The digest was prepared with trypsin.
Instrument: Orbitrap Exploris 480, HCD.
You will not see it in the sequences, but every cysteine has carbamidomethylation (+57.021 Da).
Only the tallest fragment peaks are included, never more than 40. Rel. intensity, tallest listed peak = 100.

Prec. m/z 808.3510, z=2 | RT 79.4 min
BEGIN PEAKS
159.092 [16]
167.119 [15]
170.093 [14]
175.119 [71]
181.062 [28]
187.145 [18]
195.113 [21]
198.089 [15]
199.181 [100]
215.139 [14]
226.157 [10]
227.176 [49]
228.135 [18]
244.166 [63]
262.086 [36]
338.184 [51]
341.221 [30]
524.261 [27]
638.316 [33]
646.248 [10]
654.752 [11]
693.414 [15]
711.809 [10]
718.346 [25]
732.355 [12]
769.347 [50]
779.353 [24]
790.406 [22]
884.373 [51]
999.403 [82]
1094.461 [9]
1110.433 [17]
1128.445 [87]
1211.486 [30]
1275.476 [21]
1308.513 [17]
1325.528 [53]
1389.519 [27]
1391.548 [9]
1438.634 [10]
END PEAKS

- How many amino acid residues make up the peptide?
  Length: 12 residues.

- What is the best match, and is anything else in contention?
  ILNM(ox)EDDMNWYR - 0.99

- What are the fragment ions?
  175.119 y1, 338.184 y2, 524.261 y3, 769.347 y5, 884.373 y6, 999.403 y7, 1128.445 y8, 1275.476 y9, 1389.519 y10, 227.176 b2, 341.221 b3, 1110.433 y8-H2O, 1211.486 y9-CH4SO, 1325.528 y10-CH4SO, 199.181 a2, 228.135 int. LN, 262.086 int. NM(ox), 159.092 W immonium

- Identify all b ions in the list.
  b2 and b3.

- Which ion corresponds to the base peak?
  The m/z 199.181 peak is a2, meaning the first 2 residues (IL), charge 1+, minus CO.